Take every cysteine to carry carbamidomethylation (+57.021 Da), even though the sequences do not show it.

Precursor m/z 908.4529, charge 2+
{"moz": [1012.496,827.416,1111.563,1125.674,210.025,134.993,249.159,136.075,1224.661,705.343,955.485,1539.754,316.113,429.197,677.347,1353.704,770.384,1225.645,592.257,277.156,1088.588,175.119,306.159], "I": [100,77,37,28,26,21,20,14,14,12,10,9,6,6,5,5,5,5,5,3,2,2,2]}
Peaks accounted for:
| m/z | ion |
|---|---|
| 175.119 | y1 |
| 306.159 | y2 |
| 827.416 | y7 |
| 955.485 | y8 |
| 1012.496 | y9 |
| 1111.563 | y10 |
| 1224.661 | y11 |
| 1353.704 | y12 |
| 677.347 | y12²⁺ |
| 1539.754 | y14 |
| 770.384 | y14²⁺ |
| 277.156 | b2 |
| 592.257 | b5 |
| 705.343 | b6 |
| 249.159 | a2 |
| 316.113 | internal-GEE |
| 429.197 | internal-LGEE |
| 136.075 | Imm-Y |
Top hit: YLGEELVGQPSSHIMR
Estimated confidence: very high
Close rivals: nothing close
PTMs: none; Mass error: -4.0 ppm; Intensity explained: 80%; Backbone bonds with an ion: 9 of 15; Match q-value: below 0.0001; Protein: High-affinity branched-chain amino acid transport ATP-binding protein (livF-I, Q88NR8); Residues: 60-75; Taxon: Pseudomonas putida; Observed mass: 1814.891 Da; Stretches of unproven order: Y1-L2, G3-E4, P10-I14

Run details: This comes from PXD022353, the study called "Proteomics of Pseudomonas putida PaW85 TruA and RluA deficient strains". Organism: Pseudomonas putida KT2440. The digestion used trypsin. The experiment used LTQ Orbitrap XL as its mass spectrometer.